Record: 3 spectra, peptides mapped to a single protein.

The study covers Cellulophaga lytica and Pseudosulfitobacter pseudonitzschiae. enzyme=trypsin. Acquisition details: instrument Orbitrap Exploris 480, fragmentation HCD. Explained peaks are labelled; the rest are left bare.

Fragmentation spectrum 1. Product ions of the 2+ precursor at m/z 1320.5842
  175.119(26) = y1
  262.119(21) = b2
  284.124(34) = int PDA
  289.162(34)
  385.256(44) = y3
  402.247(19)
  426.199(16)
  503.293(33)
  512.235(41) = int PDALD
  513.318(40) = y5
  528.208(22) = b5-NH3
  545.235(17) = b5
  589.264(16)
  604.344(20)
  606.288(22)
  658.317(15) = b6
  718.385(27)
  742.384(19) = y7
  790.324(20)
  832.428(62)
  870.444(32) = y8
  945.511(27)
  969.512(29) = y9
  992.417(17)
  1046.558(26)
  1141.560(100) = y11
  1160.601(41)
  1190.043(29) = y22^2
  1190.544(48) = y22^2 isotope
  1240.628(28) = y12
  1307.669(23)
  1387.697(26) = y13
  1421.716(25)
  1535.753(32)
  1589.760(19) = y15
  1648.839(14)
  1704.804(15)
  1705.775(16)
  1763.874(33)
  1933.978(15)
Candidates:
* FNPDALDYDSDFVGDVQNDGAPIR (fairly confident)

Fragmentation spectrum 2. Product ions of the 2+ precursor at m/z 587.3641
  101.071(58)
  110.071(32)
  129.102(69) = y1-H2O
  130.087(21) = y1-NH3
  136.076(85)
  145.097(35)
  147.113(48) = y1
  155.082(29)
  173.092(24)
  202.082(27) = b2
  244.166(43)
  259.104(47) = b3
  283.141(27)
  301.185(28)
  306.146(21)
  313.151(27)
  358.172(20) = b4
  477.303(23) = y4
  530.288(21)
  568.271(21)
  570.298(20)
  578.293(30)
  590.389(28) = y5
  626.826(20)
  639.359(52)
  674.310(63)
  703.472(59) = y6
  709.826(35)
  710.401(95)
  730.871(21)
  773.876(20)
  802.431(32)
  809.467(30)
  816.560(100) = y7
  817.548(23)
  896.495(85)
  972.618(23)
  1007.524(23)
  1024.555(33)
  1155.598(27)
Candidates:
* SNGVILITTKK (confident)

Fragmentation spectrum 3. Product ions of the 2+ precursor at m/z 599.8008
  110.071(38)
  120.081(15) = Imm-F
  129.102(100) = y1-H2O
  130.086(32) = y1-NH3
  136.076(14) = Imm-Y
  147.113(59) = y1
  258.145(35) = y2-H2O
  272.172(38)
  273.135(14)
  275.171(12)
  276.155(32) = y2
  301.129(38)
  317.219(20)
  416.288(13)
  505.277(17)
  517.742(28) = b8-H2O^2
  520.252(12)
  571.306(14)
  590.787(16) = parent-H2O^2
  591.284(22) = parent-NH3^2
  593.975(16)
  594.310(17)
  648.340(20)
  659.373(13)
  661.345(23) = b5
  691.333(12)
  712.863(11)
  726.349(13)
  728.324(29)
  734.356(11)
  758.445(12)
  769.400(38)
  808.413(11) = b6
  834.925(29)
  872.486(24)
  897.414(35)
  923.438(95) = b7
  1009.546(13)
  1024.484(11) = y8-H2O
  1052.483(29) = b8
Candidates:
* RVQYNFDEK (confident)

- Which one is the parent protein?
  TonB-dependent receptor plug (Celly_2491, F0RI27, Cellulophaga lytica).

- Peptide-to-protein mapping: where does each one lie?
  SNGVILITTKK (225-235), FNPDALDYDSDFVGDVQNDGAPIR (286-309), RVQYNFDEK (570-578).

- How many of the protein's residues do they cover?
  Coverage by residue: 44 of 1027 (4%).